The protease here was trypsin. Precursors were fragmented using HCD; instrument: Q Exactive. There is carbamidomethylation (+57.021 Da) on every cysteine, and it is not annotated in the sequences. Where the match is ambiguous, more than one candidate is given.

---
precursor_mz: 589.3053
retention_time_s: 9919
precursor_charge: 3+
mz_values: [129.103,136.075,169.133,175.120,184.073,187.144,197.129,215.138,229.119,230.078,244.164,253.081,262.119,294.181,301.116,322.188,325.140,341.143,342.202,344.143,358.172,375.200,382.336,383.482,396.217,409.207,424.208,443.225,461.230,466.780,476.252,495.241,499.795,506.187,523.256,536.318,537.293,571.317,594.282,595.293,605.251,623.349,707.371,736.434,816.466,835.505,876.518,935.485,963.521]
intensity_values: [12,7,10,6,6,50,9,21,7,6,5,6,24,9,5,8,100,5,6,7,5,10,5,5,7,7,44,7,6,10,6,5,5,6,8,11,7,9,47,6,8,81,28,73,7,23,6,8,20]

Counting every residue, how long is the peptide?
Peptide length = 15 residues.

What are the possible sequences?
NFDEVLLDLLANDFK, probability 99%

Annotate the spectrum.
y2 294.181
y3 409.207
y4 523.256
y5 594.282
y6 707.371
y8 935.485
b2 262.119
b4 506.187
b5 605.251
y1-H2O 129.103

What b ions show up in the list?
b2, b4 and b5.

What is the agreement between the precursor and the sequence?
Referenced to the computed m/z of 589.3051, the error is +0.4 ppm.